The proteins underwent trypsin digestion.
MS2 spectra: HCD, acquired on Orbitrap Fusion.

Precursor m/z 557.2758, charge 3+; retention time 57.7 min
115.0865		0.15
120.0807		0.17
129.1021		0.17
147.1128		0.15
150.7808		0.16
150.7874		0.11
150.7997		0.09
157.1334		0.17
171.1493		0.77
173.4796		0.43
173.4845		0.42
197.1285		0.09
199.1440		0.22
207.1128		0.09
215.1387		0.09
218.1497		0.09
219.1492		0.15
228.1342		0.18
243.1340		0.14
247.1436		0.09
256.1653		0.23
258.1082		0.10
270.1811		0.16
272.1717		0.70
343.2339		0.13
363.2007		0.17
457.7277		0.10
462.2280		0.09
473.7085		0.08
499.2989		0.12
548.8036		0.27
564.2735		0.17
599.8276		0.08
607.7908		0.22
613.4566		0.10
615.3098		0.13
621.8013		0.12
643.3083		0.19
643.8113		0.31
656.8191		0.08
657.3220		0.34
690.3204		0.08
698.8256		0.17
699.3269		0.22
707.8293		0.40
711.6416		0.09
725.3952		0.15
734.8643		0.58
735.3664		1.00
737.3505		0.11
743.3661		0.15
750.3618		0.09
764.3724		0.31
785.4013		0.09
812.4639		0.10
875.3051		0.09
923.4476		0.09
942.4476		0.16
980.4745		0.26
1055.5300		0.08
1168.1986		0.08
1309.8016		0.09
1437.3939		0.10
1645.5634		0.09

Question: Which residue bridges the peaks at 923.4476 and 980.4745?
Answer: Between the peaks lies a gap of 57.0269, matching glycine (G), for which the residue mass is 57.0215.

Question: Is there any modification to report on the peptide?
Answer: Yes. Modification entry: oxidation on M13.

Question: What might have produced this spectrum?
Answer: AAIEASFGSVDEM[Oxidation]KAK, 99%

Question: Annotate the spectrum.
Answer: 707.8293 [y13^2], 764.3724 [y14^2], 980.4745 [y9], 256.1653 [b3], 699.3269 [y13-18^2 13C], 607.7908 [y11^2], 643.3083 [y12^2], 698.8256 [y13-18^2], 564.2735 [y10^2], 120.0807 [imm(F)], 129.1021 [y1-18], 115.0865 [a2], 147.1128 [y1], 737.3505 [y6], 462.2280 [y8^2], 923.4476 [y8], 247.1436 [y4^2], 218.1497 [y2]

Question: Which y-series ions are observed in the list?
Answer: y1, y2, y4, y6, y8, y9, y10, y11, y12, y13 and y14.

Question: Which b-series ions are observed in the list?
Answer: b3.

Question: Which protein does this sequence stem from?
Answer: Superoxide dismutase [Mn], mitochondrial (SODA, Q42684), residues 106 to 121.

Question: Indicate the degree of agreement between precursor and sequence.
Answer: Theory gives m/z 557.2749; the error is then +1.6 ppm.